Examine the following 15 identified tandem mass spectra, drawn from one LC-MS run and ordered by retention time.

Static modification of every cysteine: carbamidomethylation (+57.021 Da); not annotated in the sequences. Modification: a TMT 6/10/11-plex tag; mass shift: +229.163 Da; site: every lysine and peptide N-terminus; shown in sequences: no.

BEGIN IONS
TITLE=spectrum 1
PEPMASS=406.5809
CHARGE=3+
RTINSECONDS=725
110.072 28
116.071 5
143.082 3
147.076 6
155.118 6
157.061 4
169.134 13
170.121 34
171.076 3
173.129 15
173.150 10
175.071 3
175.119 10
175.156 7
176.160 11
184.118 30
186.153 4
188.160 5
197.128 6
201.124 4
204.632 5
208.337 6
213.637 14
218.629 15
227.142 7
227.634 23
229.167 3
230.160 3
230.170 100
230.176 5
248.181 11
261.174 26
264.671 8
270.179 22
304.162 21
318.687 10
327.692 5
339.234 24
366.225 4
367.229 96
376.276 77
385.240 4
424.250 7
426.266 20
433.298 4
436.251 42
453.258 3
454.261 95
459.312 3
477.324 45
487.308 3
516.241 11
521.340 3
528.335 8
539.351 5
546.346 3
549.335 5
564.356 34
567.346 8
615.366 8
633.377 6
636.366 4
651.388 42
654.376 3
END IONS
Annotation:
| m/z | ion |
|---|---|
| 110.072 | imm(H) |
| 147.076 | internal-SS-CO |
| 157.061 | internal-SS-H2O |
| 173.129 | internal-SL-CO |
| 175.071 | internal-SS |
| 184.118 | b1(2+) |
| 201.124 | internal-SL |
| 218.629 | b2-H2O(2+) |
| 227.634 | b2(2+) |
| 230.160 | y2-H2O(2+) |
| 230.170 | intact tag |
| 318.687 | b4-H2O(2+) |
| 327.692 | b4(2+) |
| 339.234 | a1 |
| 367.229 | b1 |
| 376.276 | y1 |
| 426.266 | a2 |
| 436.251 | b2-H2O |
| 454.261 | b2 |
| 459.312 | y2-H2O |
| 477.324 | y2 |
| 539.351 | a3 |
| 546.346 | y3-H2O |
| 549.335 | b3-H2O |
| 564.356 | y3 |
| 567.346 | b3 |
| 633.377 | y4-H2O |
| 636.366 | b4-H2O |
| 651.388 | y4 |
| 654.376 | b4 |
Proposed peptides:
* HSLSSTK (prob. 99%)
PTMs: only the fixed ones | Bonds covered: 6 of 6

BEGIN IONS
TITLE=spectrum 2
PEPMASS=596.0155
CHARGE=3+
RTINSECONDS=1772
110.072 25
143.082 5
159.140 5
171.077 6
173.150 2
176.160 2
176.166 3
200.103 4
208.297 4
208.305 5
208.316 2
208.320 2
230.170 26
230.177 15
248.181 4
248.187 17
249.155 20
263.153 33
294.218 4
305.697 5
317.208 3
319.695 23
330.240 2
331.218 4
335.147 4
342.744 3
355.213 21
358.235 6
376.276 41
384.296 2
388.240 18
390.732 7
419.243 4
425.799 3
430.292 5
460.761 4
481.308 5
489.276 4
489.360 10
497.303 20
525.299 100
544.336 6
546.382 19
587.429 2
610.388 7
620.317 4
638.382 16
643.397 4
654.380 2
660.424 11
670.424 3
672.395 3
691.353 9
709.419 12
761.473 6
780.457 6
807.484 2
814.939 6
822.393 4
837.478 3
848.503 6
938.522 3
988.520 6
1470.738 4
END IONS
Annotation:
| m/z | ion |
|---|---|
| 110.072 | imm(H) |
| 143.082 | internal-AA |
| 200.103 | internal-AAG |
| 230.170 | intact tag |
| 263.153 | b3(2+) |
| 319.695 | b4(2+) |
| 331.218 | b1 |
| 355.213 | b5(2+) |
| 376.276 | y1 |
| 388.240 | b2 |
| 390.732 | b6(2+) |
| 419.243 | b7(2+) |
| 460.761 | b8-H2O(2+) |
| 489.360 | y2 |
| 497.303 | a3 |
| 525.299 | b3 |
| 546.382 | y3 |
| 610.388 | a4 |
| 638.382 | b4 |
| 643.397 | y4-NH3 |
| 660.424 | y4 |
| 709.419 | b5 |
| 761.473 | y5 |
| 780.457 | b6 |
| 837.478 | b7 |
| 848.503 | y6 |
| 938.522 | b8 |
Proposed peptides:
* TGHIAAGTSTNGIK (prob. 99%)
PTMs: only the fixed ones | Bonds covered: 13 of 13

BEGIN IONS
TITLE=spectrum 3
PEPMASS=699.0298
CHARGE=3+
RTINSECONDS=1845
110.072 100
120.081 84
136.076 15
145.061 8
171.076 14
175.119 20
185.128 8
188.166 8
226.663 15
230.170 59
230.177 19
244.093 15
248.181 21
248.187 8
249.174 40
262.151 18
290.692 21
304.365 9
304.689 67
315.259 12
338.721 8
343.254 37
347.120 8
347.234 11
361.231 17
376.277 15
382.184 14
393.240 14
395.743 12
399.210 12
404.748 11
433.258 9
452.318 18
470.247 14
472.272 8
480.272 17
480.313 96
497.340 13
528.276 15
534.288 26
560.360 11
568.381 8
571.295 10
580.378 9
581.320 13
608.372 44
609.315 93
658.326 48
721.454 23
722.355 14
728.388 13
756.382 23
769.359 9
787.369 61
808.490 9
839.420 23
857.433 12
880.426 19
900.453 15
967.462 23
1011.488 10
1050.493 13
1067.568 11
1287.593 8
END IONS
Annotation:
| m/z | ion |
|---|---|
| 110.072 | imm(H) |
| 145.061 | internal-SG |
| 175.119 | y1 |
| 230.170 | intact tag |
| 244.093 | internal-DQ |
| 262.151 | y2 |
| 304.689 | b3(2+) |
| 315.259 | a1 |
| 343.254 | b1 |
| 347.120 | internal-SGSD |
| 361.231 | b4(2+) |
| 382.184 | y3-NH3 |
| 395.743 | b5-H2O(2+) |
| 399.210 | y3 |
| 404.748 | b5(2+) |
| 433.258 | b6(2+) |
| 452.318 | a2 |
| 470.247 | y4 |
| 480.313 | b2 |
| 534.288 | b8(2+) |
| 571.295 | y5 |
| 580.378 | a3 |
| 608.372 | b3 |
| 658.326 | y6 |
| 721.454 | b4 |
| 769.359 | y7-H2O |
| 787.369 | y7 |
| 808.490 | b5 |
| 900.453 | y8 |
| 1011.488 | y9-NH3 |
| 1067.568 | b8 |
| 1287.593 | y12 |
Proposed peptides:
* LHQLSGSDQLESTAHSR (prob. 99%)
PTMs: only the fixed ones | Bonds covered: 15 of 16

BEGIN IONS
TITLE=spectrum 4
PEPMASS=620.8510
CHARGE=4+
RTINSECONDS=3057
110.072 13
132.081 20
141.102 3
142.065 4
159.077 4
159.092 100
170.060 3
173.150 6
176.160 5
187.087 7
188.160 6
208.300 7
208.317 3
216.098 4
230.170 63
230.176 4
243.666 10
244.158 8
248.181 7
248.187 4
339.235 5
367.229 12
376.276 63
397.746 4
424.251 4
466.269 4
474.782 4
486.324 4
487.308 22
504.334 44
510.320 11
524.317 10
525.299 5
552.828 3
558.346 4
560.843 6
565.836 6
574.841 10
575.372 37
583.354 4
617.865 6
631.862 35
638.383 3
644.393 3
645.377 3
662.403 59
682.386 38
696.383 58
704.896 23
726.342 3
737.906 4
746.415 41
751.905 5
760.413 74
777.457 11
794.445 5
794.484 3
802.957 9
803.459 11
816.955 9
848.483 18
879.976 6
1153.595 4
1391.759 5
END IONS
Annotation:
| m/z | ion |
|---|---|
| 110.072 | imm(H) |
| 159.077 | internal-GT |
| 159.092 | imm(W) |
| 216.098 | internal-TN |
| 230.170 | intact tag |
| 244.158 | y2-NH3(2+) |
| 339.235 | a1 |
| 367.229 | b1 |
| 376.276 | y1 |
| 397.746 | b5(2+) |
| 424.251 | b2 |
| 466.269 | b7-NH3(2+) |
| 474.782 | b7(2+) |
| 486.324 | y2-H2O |
| 487.308 | y2-NH3 |
| 504.334 | y2 |
| 524.317 | b8(2+) |
| 525.299 | b3 |
| 558.346 | y3-NH3 |
| 565.836 | b9-H2O(2+) |
| 574.841 | b9(2+) |
| 575.372 | y3 |
| 631.862 | b10(2+) |
| 638.383 | b4 |
| 644.393 | y4-H2O |
| 645.377 | y4-NH3 |
| 662.403 | y4 |
| 696.383 | b11(2+) |
| 751.905 | b12-NH3(2+) |
| 760.413 | b12(2+) |
| 777.457 | b5-NH3 |
| 794.484 | b5 |
| 816.955 | b13(2+) |
| 848.483 | y5 |
| 1391.759 | b11 |
Proposed peptides:
* HGTLRPGVTNEQLWSAQK (prob. 99%)
PTMs: only the fixed ones | Bonds covered: 16 of 17

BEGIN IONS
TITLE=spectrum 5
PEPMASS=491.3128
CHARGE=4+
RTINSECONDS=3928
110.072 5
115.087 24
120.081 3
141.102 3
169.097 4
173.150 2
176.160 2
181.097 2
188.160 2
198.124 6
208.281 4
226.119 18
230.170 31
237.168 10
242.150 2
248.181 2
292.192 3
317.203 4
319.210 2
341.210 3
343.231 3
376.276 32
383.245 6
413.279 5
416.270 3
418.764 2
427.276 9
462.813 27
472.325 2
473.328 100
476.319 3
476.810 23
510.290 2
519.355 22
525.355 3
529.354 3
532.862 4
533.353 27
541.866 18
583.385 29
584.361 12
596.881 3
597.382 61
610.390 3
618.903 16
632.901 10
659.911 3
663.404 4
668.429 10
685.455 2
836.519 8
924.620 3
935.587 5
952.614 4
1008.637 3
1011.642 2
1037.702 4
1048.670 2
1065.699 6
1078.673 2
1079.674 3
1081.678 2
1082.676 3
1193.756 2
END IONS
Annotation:
| m/z | ion |
|---|---|
| 141.102 | internal-PA-CO |
| 169.097 | internal-PA |
| 198.124 | internal-PQ-CO |
| 226.119 | internal-PQ |
| 230.170 | intact tag |
| 237.168 | y2(2+) |
| 242.150 | internal-LQ |
| 317.203 | b1 |
| 341.210 | y4-NH3(2+) |
| 343.231 | b4(2+) |
| 376.276 | y1 |
| 383.245 | b5-NH3(2+) |
| 416.270 | b2 |
| 418.764 | b6-NH3(2+) |
| 427.276 | b6(2+) |
| 473.328 | y2 |
| 476.810 | b7(2+) |
| 529.354 | b3 |
| 533.353 | b8(2+) |
| 584.361 | y3-NH3 |
| 597.382 | b9(2+) |
| 632.901 | b10(2+) |
| 668.429 | b4-NH3 |
| 685.455 | b4 |
| 836.519 | b6-NH3 |
| 924.620 | a7 |
| 935.587 | b7-NH3 |
| 952.614 | b7 |
| 1037.702 | a8 |
| 1048.670 | b8-NH3 |
| 1065.699 | b8 |
| 1193.756 | b9 |
Proposed peptides:
* SVLRPAVLQAPQPK (prob. 99%)
PTMs: only the fixed ones | Bonds covered: 11 of 13

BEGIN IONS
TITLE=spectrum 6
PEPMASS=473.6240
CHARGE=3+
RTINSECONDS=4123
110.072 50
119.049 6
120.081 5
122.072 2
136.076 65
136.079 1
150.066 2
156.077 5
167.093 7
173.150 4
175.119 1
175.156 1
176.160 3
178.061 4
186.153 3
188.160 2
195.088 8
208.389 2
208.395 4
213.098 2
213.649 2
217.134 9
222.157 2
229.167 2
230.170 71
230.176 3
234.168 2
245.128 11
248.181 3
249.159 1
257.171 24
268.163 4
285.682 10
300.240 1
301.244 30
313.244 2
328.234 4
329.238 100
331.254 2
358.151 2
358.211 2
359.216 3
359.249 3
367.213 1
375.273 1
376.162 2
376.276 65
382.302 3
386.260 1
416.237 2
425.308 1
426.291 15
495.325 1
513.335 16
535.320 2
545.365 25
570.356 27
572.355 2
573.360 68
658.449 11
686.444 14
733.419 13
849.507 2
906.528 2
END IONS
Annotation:
| m/z | ion |
|---|---|
| 110.072 | imm(H) |
| 120.081 | imm(F) |
| 136.076 | imm(Y) |
| 167.093 | internal-GH-CO |
| 195.088 | internal-GH |
| 217.134 | internal-PF-CO |
| 230.170 | intact tag |
| 245.128 | internal-PF |
| 257.171 | y2(2+) |
| 285.682 | y3(2+) |
| 301.244 | a1 |
| 329.238 | b1 |
| 358.151 | internal-YGH |
| 358.211 | internal-PFI |
| 359.249 | y1-NH3 |
| 367.213 | y4(2+) |
| 376.276 | y1 |
| 426.291 | b2 |
| 495.325 | y2-H2O |
| 513.335 | y2 |
| 545.365 | a3 |
| 570.356 | y3 |
| 573.360 | b3 |
| 658.449 | a4 |
| 686.444 | b4 |
| 733.419 | y4 |
| 849.507 | b5 |
| 906.528 | b6 |
Proposed peptides:
* VPFIYGHK (prob. 99%)
PTMs: only the fixed ones | Bonds covered: 7 of 7

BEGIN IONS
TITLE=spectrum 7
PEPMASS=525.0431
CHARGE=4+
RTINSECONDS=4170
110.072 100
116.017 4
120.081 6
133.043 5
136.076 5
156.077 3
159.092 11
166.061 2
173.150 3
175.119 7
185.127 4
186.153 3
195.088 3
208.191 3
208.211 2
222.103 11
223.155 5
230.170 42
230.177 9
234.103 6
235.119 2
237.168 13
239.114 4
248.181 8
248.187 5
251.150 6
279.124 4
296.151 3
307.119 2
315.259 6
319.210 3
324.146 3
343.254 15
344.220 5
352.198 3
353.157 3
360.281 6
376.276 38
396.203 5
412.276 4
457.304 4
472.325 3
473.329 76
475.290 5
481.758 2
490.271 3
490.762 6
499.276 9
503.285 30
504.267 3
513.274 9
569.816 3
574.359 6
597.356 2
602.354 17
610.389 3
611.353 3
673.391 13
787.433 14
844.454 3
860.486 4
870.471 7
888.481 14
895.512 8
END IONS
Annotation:
| m/z | ion |
|---|---|
| 110.072 | imm(H) |
| 133.043 | imm(C(cam)) |
| 136.076 | imm(Y) |
| 159.092 | imm(W) |
| 223.155 | internal-HL-CO |
| 230.170 | intact tag |
| 235.119 | internal-HP |
| 237.168 | y2(2+) |
| 239.114 | internal-TH |
| 251.150 | internal-HL |
| 296.151 | internal-WH-CO |
| 315.259 | a1 |
| 324.146 | internal-WH |
| 343.254 | b1 |
| 352.198 | internal-THL |
| 353.157 | internal-NTH |
| 376.276 | y1 |
| 473.329 | y2 |
| 475.290 | a2 |
| 499.276 | y10(3+) |
| 503.285 | b2 |
| 504.267 | b7-H2O(2+) |
| 513.274 | b7(2+) |
| 569.816 | b8(2+) |
| 574.359 | a3 |
| 602.354 | b3 |
| 610.389 | y3 |
| 673.391 | b4 |
| 787.433 | b5 |
| 860.486 | a6 |
| 870.471 | b6-H2O |
| 888.481 | b6 |
Proposed peptides:
* ICVANTHLYWHPK (prob. 99%)
PTMs: only the fixed ones | Bonds covered: 11 of 12

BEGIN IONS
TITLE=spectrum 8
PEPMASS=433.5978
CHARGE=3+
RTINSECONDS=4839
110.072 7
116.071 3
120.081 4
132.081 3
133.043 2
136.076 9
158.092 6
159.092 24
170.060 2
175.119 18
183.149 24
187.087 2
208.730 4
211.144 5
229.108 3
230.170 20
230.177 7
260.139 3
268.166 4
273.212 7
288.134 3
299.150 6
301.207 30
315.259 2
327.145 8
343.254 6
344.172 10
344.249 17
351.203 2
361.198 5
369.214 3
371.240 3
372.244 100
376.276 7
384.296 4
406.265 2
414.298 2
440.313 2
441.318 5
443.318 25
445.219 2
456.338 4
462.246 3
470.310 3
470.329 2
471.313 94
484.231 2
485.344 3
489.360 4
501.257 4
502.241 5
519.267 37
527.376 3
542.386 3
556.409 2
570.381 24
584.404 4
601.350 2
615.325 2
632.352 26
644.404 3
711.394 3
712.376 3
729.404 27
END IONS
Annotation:
| m/z | ion |
|---|---|
| 158.092 | y1-NH3 |
| 159.092 | imm(W) |
| 175.119 | y1 |
| 183.149 | internal-PL-CO |
| 211.144 | internal-PL |
| 230.170 | intact tag |
| 260.139 | y4(2+) |
| 268.166 | internal-PLG |
| 273.212 | a1 |
| 288.134 | internal-TW |
| 301.207 | b1 |
| 344.172 | y2-NH3 |
| 344.249 | a2 |
| 361.198 | y2 |
| 369.214 | internal-PLGT |
| 372.244 | b2 |
| 443.318 | a3 |
| 445.219 | y3-NH3 |
| 462.246 | y3 |
| 471.313 | b3 |
| 501.257 | y4-H2O |
| 502.241 | y4-NH3 |
| 519.267 | y4 |
| 542.386 | a4 |
| 570.381 | b4 |
| 615.325 | y5-NH3 |
| 632.352 | y5 |
| 711.394 | y6-H2O |
| 712.376 | y6-NH3 |
| 729.404 | y6 |
Proposed peptides:
* AAVVPLGTWR (prob. 99%)
PTMs: only the fixed ones | Bonds covered: 9 of 9

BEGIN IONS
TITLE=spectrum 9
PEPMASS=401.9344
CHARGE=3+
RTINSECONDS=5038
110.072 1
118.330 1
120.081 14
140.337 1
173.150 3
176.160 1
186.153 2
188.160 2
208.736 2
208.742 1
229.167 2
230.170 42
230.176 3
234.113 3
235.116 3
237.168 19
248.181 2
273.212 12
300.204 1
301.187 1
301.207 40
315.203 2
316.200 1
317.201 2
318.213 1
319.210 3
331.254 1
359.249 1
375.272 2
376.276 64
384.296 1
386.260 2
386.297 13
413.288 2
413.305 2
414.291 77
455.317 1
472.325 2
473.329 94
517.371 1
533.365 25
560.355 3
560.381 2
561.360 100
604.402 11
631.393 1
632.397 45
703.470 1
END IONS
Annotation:
| m/z | ion |
|---|---|
| 120.081 | imm(F) |
| 230.170 | intact tag |
| 237.168 | y2(2+) |
| 273.212 | a1 |
| 301.207 | b1 |
| 359.249 | y1-NH3 |
| 376.276 | y1 |
| 386.297 | a2 |
| 414.291 | b2 |
| 455.317 | y2-H2O |
| 473.329 | y2 |
| 533.365 | a3 |
| 561.360 | b3 |
| 604.402 | a4 |
| 632.397 | b4 |
Proposed peptides:
* ALFAVPK (prob. 98%)
PTMs: only the fixed ones | Bonds covered: 6 of 6

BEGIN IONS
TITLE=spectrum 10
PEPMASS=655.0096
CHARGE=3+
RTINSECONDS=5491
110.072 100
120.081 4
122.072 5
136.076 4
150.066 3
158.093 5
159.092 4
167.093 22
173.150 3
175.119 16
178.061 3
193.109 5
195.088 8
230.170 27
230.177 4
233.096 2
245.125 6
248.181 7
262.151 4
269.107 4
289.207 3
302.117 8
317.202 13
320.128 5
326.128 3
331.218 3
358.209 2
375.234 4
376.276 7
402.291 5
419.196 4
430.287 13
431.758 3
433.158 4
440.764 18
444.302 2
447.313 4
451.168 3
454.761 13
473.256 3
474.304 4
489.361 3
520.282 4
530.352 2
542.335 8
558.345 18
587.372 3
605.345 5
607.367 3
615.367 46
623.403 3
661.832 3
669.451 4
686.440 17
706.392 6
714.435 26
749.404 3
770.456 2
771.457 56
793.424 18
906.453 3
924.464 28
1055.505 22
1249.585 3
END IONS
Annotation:
| m/z | ion |
|---|---|
| 110.072 | imm(H) |
| 158.093 | y1-NH3 |
| 167.093 | internal-GH-CO |
| 175.119 | y1 |
| 195.088 | internal-GH |
| 230.170 | intact tag |
| 233.096 | internal-TM |
| 245.125 | y2-NH3 |
| 262.151 | y2 |
| 269.107 | internal-HM |
| 289.207 | a1 |
| 302.117 | internal-MST-H2O |
| 317.202 | b1 |
| 320.128 | internal-MST |
| 326.128 | internal-GHM |
| 358.209 | y3-NH3 |
| 375.234 | y3 |
| 402.291 | a2 |
| 419.196 | internal-STMV |
| 430.287 | b2 |
| 451.168 | internal-MMST |
| 454.761 | b7(2+) |
| 474.304 | y4 |
| 520.282 | b8(2+) |
| 530.352 | a3 |
| 558.345 | b3 |
| 587.372 | a4 |
| 605.345 | y5 |
| 615.367 | b4 |
| 686.440 | a5 |
| 706.392 | y6 |
| 714.435 | b5 |
| 771.457 | b6 |
| 793.424 | y7 |
| 906.453 | y8-H2O |
| 924.464 | y8 |
| 1055.505 | y9 |
| 1249.585 | y11 |
Proposed peptides:
* SIQGVGHMMSTMVLSR (prob. 99%)
PTMs: only the fixed ones | Bonds covered: 15 of 15

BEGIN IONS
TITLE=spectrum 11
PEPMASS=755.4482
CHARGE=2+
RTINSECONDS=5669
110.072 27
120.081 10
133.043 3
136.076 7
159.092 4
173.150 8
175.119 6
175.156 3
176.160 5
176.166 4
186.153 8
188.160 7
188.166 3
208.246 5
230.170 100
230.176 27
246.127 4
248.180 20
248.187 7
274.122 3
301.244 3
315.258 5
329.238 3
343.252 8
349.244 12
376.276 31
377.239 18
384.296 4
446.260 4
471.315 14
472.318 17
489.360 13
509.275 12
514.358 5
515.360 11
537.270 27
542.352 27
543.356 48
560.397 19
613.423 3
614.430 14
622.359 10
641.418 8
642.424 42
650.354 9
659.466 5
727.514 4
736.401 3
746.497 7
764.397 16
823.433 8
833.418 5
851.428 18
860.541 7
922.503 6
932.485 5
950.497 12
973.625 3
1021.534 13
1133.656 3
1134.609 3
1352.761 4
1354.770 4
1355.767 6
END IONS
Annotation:
| m/z | ion |
|---|---|
| 120.081 | imm(F) |
| 133.043 | imm(C(cam)) |
| 230.170 | intact tag |
| 349.244 | a1 |
| 376.276 | y1 |
| 377.239 | b1 |
| 489.360 | y2 |
| 509.275 | a2 |
| 537.270 | b2 |
| 560.397 | y3 |
| 622.359 | a3 |
| 650.354 | b3 |
| 659.466 | y4 |
| 736.401 | a4 |
| 746.497 | y5 |
| 764.397 | b4 |
| 823.433 | a5 |
| 833.418 | b5-H2O |
| 851.428 | b5 |
| 860.541 | y6 |
| 922.503 | a6 |
| 932.485 | b6-H2O |
| 950.497 | b6 |
| 973.625 | y7 |
| 1021.534 | b7 |
| 1133.656 | y8 |
| 1134.609 | b8 |
Proposed peptides:
* FCINSVALK (prob. 99%)
PTMs: only the fixed ones | Bonds covered: 8 of 8

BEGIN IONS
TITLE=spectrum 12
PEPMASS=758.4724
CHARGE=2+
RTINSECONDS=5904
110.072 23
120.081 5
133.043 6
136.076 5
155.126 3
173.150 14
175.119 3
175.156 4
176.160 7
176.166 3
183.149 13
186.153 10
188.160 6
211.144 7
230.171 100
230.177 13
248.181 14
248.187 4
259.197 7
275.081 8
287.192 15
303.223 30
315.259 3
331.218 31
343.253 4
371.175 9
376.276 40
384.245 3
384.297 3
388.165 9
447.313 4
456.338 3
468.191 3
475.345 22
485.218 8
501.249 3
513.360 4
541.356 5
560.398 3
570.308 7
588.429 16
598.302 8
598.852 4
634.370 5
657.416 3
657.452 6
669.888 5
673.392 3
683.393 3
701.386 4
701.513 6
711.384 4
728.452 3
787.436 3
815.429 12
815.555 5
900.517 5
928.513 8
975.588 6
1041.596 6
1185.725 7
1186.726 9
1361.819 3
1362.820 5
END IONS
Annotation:
| m/z | ion |
|---|---|
| 133.043 | imm(C(cam)) |
| 230.171 | intact tag |
| 303.223 | a1 |
| 331.218 | b1 |
| 371.175 | internal-PLC |
| 376.276 | y1 |
| 388.165 | internal-LCN |
| 475.345 | y2 |
| 485.218 | internal-PLCN |
| 501.249 | internal-LCNL |
| 513.360 | a3 |
| 541.356 | b3 |
| 588.429 | y3 |
| 598.302 | internal-PLCNL |
| 673.392 | a4 |
| 701.386 | b4 |
| 701.513 | y4 |
| 711.384 | internal-PLCNLL |
| 787.436 | a5 |
| 815.429 | b5 |
| 815.555 | y5 |
| 900.517 | a6 |
| 928.513 | b6 |
| 975.588 | y6 |
| 1041.596 | b7 |
| 1185.725 | y8 |
| 1186.726 | y8 iso1 |
Proposed peptides:
* TPLCNLLVK (prob. 99%)
PTMs: only the fixed ones | Bonds covered: 7 of 8

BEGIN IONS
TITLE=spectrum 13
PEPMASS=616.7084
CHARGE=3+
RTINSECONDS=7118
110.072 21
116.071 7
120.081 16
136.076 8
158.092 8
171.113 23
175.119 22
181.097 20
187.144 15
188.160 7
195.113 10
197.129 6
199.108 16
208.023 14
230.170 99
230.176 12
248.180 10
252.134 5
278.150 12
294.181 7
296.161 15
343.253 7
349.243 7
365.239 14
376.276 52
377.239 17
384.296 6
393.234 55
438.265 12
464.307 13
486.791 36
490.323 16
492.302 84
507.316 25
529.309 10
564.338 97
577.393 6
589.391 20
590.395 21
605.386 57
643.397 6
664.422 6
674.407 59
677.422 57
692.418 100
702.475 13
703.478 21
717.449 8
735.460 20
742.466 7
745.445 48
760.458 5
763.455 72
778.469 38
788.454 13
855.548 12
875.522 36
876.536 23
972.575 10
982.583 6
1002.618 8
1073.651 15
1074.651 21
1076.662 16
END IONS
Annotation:
| m/z | ion |
|---|---|
| 136.076 | imm(Y) |
| 171.113 | internal-LG |
| 181.097 | internal-PT-H2O |
| 195.113 | internal-PP |
| 199.108 | internal-PT |
| 230.170 | intact tag |
| 278.150 | internal-PPT-H2O |
| 296.161 | internal-PPT |
| 365.239 | a1 |
| 376.276 | y1 |
| 393.234 | b1 |
| 438.265 | y6(2+) |
| 464.307 | a2 |
| 486.791 | y7(2+) |
| 492.302 | b2 |
| 507.316 | y2 |
| 564.338 | y3 |
| 577.393 | a3 |
| 605.386 | b3 |
| 664.422 | a4 |
| 674.407 | b4-H2O |
| 677.422 | y4 |
| 692.418 | b4 |
| 735.460 | a5 |
| 745.445 | b5-H2O |
| 760.458 | y5-H2O |
| 763.455 | b5 |
| 778.469 | y5 |
| 875.522 | y6 |
| 876.536 | b6 |
| 972.575 | y7 |
Proposed peptides:
* YVISAIPPTLGMK (prob. 99%)
PTMs: only the fixed ones | Bonds covered: 12 of 12

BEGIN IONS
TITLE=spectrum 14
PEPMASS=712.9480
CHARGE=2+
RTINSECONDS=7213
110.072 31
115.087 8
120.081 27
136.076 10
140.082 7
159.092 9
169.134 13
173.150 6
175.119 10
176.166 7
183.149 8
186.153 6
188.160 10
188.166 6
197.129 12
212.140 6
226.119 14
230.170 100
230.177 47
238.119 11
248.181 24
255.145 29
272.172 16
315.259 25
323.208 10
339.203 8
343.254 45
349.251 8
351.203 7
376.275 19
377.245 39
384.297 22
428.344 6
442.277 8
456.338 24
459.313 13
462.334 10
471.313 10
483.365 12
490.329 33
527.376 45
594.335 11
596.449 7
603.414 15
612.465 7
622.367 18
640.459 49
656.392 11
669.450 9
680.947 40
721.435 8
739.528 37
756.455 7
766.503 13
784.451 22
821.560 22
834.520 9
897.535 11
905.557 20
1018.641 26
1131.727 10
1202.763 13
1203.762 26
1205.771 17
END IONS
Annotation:
| m/z | ion |
|---|---|
| 175.119 | y1 |
| 230.170 | intact tag |
| 255.145 | y2-NH3 |
| 272.172 | y2 |
| 315.259 | a1 |
| 343.254 | b1 |
| 428.344 | a2 |
| 442.277 | y4 |
| 456.338 | b2 |
| 527.376 | b3 |
| 612.465 | a4 |
| 622.367 | y6-CH4SO |
| 640.459 | b4 |
| 680.947 | precursor-CH4SO(2+) |
| 721.435 | y7-CH4SO |
| 739.528 | b5 |
| 834.520 | y8-CH4SO |
| 905.557 | y9-CH4SO |
| 1018.641 | y10-CH4SO |
Proposed peptides:
* LLALVPM[Oxidation]GIPR (prob. 99%)
PTMs: oxidation on M7 | Bonds covered: 8 of 10

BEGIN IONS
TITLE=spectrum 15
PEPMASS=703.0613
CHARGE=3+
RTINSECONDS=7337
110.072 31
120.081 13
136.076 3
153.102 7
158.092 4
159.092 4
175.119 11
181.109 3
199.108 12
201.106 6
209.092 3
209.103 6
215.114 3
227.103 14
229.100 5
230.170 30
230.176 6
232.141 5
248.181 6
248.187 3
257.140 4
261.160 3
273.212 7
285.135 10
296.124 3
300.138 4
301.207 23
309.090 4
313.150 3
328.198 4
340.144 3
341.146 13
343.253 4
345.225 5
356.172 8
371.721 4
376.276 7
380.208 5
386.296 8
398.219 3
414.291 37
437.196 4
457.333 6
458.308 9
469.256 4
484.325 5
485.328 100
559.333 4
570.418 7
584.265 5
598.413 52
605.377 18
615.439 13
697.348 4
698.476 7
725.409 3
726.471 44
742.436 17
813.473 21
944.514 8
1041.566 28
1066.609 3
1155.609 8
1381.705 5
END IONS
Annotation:
| m/z | ion |
|---|---|
| 110.072 | imm(H) |
| 120.081 | imm(F) |
| 158.092 | y1-NH3 |
| 175.119 | y1 |
| 181.109 | internal-AH-CO |
| 199.108 | internal-PE-CO |
| 201.106 | internal-PM-CO |
| 209.092 | internal-PE-H2O |
| 209.103 | internal-AH |
| 215.114 | y2-NH3 |
| 227.103 | internal-PE |
| 229.100 | internal-PM |
| 230.170 | intact tag |
| 232.141 | y2 |
| 257.140 | internal-HF-CO |
| 261.160 | internal-FL |
| 273.212 | a1 |
| 285.135 | internal-HF |
| 300.138 | internal-PMA |
| 301.207 | b1 |
| 328.198 | y3-NH3 |
| 340.144 | internal-MAH |
| 341.146 | internal-PEN |
| 345.225 | y3 |
| 356.172 | internal-AHF |
| 371.721 | y6(2+) |
| 386.296 | a2 |
| 398.219 | internal-HFL |
| 414.291 | b2 |
| 437.196 | internal-PMAH |
| 457.333 | a3 |
| 458.308 | y4 |
| 469.256 | internal-AHFL |
| 485.328 | b3 |
| 570.418 | a4 |
| 584.265 | internal-PMAHF |
| 598.413 | b4 |
| 605.377 | y5 |
| 697.348 | internal-PMAHFL |
| 698.476 | a5 |
| 725.409 | y6-NH3 |
| 726.471 | b5 |
| 742.436 | y6 |
| 813.473 | y7 |
| 944.514 | y8 |
| 1041.566 | y9 |
| 1066.609 | b8 |
| 1155.609 | y10 |
| 1381.705 | y12 |
Proposed peptides:
* AIALQPENPMAHFLLGR (prob. 99%)
PTMs: only the fixed ones | Bonds covered: 15 of 16

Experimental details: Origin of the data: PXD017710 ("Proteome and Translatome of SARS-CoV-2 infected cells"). The sample was obtained from Homo sapiens. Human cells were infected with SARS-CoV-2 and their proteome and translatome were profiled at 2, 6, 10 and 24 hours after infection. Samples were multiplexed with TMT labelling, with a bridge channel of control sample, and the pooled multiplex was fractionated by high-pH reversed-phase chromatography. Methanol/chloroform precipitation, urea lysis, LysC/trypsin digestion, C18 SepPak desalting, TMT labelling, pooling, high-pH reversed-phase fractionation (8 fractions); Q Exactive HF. Conditions of this sample: run type: fraction series; material: cells; fraction: 8. Protein cleavage by trypsin. Data were collected with HCD fragmentation on Q Exactive HF.